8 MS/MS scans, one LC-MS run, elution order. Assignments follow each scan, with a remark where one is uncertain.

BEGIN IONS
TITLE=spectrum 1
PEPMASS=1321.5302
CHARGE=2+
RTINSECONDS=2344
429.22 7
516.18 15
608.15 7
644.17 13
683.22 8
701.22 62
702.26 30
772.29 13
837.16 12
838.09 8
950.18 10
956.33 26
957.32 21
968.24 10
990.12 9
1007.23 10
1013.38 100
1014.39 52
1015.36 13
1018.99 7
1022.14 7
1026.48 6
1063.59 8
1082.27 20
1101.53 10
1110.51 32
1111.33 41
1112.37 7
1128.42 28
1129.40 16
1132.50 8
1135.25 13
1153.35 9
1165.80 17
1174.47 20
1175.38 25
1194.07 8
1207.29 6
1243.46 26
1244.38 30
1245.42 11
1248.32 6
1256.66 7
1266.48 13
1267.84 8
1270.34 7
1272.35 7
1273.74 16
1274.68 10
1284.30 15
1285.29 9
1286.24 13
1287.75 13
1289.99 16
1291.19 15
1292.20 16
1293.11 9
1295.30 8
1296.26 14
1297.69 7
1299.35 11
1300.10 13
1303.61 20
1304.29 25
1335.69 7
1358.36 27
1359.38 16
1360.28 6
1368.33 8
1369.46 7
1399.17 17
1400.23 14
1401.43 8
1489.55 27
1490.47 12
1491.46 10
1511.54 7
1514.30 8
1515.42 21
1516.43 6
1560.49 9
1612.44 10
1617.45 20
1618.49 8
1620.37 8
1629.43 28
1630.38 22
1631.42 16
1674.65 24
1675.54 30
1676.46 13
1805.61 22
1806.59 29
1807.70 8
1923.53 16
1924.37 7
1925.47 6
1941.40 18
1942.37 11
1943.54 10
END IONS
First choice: MYQGGAGGDMGGAMDDDGPSAGGASGAGPK (very high, 99%)
Matched peaks: 1013.38: y13, 701.22: y9, 1014.39: y13 M+1, 1111.33: y14-NH3, 1110.51: y27²⁺, 702.26: y9 M+1, 1675.54: y20 M+1, 1806.59: y21 M+1, 1128.42: y14, 1629.43: b17, 1489.55: y17, 1358.36: y16, 1243.46: y15, 956.33: y12, 1674.65: y20, 1805.61: y21, 1630.38: b17 M+1, 1617.45: y19, 1082.27: b12, 1174.47: y28²⁺, 1359.38: y16 M+1, 1129.40: y14 M+1, 1923.53: b21-H2O, 516.18: y6, 1284.30: b14, 644.17: y8, 772.29: y10, 1135.25: b13-H2O, 837.16: b9, 1490.47: y17 M+1, 1007.23: b11-H2O, 1612.44: b17-NH3, 968.24: b10, 950.18: b10-H2O, 1560.49: y18, 1153.35: b13, 1285.29: b14 M+1, 1514.30: b16, 1618.49: y19 M+1, 838.09: b9 M+1, 683.22: y9-H2O, 1924.37: b21-H2O M+1, 1112.37: y14-NH3 M+1, 429.22: y5, 608.15: b6

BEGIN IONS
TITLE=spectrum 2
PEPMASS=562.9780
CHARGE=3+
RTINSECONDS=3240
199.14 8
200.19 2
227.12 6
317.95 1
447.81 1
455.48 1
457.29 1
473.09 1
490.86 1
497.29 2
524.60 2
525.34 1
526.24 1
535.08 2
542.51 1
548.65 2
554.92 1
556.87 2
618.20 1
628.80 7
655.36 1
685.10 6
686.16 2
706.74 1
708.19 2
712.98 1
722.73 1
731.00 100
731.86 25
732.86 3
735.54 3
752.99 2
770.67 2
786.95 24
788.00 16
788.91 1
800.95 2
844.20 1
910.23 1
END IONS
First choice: IIGFIHYGPAGVVTDK (high, 90%)
Matched peaks: 731.00: y14²⁺, 199.14: a2, 628.80: y12²⁺, 227.12: b2

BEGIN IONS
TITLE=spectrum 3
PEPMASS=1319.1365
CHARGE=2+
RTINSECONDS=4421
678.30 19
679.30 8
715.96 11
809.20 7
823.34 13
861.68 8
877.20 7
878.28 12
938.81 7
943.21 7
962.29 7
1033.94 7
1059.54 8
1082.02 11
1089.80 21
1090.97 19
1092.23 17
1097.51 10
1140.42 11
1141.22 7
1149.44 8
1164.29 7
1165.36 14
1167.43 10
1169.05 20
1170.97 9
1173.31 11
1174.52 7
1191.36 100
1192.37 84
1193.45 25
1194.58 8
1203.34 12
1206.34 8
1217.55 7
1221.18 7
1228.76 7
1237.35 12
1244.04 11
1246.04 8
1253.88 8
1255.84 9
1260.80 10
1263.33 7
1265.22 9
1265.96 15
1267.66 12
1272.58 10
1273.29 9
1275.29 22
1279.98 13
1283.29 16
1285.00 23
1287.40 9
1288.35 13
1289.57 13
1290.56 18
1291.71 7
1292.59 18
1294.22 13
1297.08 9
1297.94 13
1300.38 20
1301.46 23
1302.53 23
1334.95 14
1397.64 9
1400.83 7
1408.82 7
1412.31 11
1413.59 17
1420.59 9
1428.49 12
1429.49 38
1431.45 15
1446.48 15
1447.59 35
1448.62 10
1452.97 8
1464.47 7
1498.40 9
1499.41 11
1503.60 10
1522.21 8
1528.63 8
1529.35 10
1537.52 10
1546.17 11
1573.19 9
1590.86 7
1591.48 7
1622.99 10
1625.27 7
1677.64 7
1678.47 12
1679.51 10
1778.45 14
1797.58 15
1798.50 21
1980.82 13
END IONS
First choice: AGTQTPTGFVMNLQPSEAEAGFDIR (high, 90%)
Matched peaks: 1191.36: y11, 1192.37: y11 M+1, 1429.49: b14-NH3, 1301.46: b13-NH3 or y12-H2O, 678.30: y6, 1446.48: b14, 1980.82: y18, 1428.49: b14-H2O, 878.28: y8, 1173.31: y11-H2O, 1140.42: y21²⁺, 1528.63: y14-H2O, 679.30: y6 M+1, 962.29: y17²⁺, 943.21: b10-NH3, 1677.64: y15

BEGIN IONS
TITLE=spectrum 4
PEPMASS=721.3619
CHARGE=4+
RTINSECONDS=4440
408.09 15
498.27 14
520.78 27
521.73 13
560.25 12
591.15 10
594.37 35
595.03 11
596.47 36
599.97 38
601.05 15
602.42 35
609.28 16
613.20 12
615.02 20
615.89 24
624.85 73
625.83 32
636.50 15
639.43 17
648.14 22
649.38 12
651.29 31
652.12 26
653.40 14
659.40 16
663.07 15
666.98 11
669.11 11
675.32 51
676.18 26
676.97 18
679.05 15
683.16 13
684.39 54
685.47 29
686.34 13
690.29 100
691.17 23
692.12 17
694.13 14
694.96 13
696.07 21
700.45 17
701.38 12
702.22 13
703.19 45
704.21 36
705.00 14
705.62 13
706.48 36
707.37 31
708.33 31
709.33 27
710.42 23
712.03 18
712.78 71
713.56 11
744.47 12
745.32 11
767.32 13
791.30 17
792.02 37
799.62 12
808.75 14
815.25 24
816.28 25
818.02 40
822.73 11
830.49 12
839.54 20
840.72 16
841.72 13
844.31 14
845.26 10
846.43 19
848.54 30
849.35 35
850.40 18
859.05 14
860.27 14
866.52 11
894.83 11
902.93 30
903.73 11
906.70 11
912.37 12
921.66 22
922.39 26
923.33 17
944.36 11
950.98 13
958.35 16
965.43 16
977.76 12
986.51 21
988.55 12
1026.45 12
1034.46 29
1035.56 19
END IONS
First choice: GAHLLC[Carbamidomethyl]YPGAFNMTTGPLHWELLQR (low, 50%); else GAHLIC[Carbamidomethyl]YPGAFNMTTGPLHWELLQR (low, 50%)
I/L variants: identical fragment masses.
Matched peaks (best match): 690.29: y18³⁺, 624.85: y10²⁺, 818.02: b15²⁺, 596.47: y9²⁺, 594.37: b11²⁺, 651.29: b12²⁺, 848.54: y14²⁺, 815.25: b7, 846.43: b16²⁺, 767.32: b14²⁺, 912.37: b8

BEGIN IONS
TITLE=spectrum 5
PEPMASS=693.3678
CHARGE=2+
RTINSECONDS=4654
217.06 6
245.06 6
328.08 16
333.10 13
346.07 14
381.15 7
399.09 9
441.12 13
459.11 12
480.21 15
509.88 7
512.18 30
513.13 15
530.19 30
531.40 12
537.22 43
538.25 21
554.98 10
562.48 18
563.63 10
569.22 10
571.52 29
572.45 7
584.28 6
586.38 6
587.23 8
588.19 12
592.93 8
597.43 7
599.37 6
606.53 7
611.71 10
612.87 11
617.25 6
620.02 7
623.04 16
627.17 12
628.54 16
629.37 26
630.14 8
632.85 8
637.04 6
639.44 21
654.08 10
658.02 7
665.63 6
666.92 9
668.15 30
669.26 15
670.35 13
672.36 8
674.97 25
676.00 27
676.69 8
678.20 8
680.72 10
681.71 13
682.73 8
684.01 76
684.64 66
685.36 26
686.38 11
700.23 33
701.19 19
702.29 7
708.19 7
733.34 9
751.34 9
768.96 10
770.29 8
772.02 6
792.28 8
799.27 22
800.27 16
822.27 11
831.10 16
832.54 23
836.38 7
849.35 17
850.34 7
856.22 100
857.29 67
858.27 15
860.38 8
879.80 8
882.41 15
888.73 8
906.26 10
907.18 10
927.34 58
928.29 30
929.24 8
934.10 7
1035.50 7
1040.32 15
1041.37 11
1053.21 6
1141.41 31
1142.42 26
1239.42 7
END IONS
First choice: LMTLAGVYGFWK (very high, 99%)
Matched peaks: 856.22: y7, 684.01: precursor-H2O²⁺, 857.29: y7 M+1, 927.34: y8, 537.22: y4, 700.23: y5, 1141.41: y10, 928.29: y8 M+1, 512.18: b5-H2O, 530.19: b5, 1142.42: y10 M+1, 799.27: y6, 538.25: y4 M+1, 701.19: y5 M+1, 849.35: b8, 328.08: b3-H2O, 1040.32: y9, 480.21: y3, 346.07: b3, 333.10: y2, 441.12: b4-H2O, 459.11: b4, 1041.37: y9 M+1, 569.22: b6-H2O, 587.23: b6, 850.34: b8 M+1, 1239.42: b11, 1035.50: b10-H2O, 245.06: b2, 217.06: a2

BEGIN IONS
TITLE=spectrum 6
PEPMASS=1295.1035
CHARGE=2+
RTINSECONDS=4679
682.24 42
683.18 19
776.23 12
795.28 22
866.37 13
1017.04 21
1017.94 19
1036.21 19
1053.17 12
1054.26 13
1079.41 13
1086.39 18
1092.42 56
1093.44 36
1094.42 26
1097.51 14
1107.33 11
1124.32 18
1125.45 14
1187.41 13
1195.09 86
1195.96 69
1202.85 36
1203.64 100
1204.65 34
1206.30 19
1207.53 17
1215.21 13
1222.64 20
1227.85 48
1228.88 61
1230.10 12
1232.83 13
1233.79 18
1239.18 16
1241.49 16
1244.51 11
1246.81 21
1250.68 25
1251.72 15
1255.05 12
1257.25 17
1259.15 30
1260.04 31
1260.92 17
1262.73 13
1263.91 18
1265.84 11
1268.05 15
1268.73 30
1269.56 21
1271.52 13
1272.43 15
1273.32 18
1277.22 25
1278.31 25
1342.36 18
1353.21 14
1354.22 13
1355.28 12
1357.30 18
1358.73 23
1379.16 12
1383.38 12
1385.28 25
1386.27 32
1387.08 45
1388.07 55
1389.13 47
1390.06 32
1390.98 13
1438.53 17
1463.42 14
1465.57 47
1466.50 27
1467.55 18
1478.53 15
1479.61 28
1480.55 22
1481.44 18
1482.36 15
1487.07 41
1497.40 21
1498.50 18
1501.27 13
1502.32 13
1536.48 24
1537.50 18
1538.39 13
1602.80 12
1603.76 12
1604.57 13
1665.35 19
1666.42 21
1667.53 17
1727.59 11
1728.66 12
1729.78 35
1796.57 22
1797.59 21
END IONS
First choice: LSPFANYMEAGDSNPEALGLYMAK (high, 90%)
Matched peaks: 1195.09: y22²⁺, 1092.42: y10, 1465.57: y14, 682.24: y6, 1093.44: y10 M+1, 1479.61: b14-H2O, 1466.50: y14 M+1, 1536.48: y15, 1796.57: y17, 795.28: y7, 1497.40: b14, 1797.59: y17 M+1, 683.18: y6 M+1, 1036.21: b9-NH3, 1537.50: y15 M+1, 1498.50: b14 M+1, 1124.32: b10, 1125.45: b10 M+1, 866.37: y8, 1383.38: b13, 776.23: b7-NH3, 1107.33: b10-NH3

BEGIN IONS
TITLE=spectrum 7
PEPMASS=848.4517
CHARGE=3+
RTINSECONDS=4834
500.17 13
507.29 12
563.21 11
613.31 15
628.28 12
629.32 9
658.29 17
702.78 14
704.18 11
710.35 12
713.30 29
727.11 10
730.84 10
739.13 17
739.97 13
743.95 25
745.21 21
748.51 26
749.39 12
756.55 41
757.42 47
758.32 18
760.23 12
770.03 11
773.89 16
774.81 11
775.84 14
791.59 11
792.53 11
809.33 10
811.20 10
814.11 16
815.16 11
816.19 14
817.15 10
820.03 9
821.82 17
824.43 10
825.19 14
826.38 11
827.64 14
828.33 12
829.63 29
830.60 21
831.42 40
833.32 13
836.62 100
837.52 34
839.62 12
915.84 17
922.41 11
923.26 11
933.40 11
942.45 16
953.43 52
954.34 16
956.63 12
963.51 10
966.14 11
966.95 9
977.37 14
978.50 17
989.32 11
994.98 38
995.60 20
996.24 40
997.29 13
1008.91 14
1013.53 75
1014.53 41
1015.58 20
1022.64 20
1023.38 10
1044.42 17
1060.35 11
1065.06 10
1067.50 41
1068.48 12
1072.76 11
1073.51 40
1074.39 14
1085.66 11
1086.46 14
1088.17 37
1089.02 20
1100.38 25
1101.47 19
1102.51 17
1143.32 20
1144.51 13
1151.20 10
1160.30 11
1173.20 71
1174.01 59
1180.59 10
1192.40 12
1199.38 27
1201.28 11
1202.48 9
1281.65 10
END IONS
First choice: SINNANVLAVAGMSTSPETAIEILK (high, 90%)
Matched peaks: 1013.53: y9, 1014.53: y9 M+1, 1067.50: b11, 713.30: b7, 1022.64: y20²⁺, 978.50: b10-H2O, 500.17: b5, 628.28: b13²⁺, 710.35: y13²⁺, 1068.48: b11 M+1, 809.33: b8-NH3

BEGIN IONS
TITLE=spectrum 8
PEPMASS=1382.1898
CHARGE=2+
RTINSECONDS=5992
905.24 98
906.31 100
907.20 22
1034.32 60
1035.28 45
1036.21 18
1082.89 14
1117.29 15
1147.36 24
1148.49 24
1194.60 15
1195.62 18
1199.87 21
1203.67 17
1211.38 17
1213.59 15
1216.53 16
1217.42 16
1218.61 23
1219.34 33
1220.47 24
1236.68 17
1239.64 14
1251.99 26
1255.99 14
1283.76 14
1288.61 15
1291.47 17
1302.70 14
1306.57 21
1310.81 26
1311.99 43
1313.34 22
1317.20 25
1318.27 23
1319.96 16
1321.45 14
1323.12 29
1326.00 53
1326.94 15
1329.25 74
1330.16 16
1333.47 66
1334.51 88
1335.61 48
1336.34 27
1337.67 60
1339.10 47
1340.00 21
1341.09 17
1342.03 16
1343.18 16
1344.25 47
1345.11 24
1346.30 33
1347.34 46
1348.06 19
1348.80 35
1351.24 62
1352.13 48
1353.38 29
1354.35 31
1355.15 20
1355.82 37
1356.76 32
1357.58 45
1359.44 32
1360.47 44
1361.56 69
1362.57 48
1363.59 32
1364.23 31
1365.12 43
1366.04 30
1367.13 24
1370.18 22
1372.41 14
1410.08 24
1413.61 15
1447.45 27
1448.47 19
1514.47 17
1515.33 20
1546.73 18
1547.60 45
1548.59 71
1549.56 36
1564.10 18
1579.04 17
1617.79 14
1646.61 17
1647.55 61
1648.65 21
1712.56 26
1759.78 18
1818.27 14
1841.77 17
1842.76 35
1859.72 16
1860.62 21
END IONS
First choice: NFGTTISPWIVTLDALEPFAC[Carbamidomethyl]DAPK (high, 90%)
Matched peaks: 905.24: y8, 1333.47: y12, 1034.32: y9, 1547.60: y14, 1035.28: y9 M+1, 1147.36: y10, 1218.61: y11, 1759.78: y16, 1841.77: b17-NH3, 1646.61: y15, 1216.53: b11, 1413.61: b13-NH3, 1117.29: b10

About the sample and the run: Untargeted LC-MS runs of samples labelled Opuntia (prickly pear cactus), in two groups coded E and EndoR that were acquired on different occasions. The digesting enzyme was trypsin. Fragmentation | CID. The fragment scans are low resolution (about ±0.5 m/z).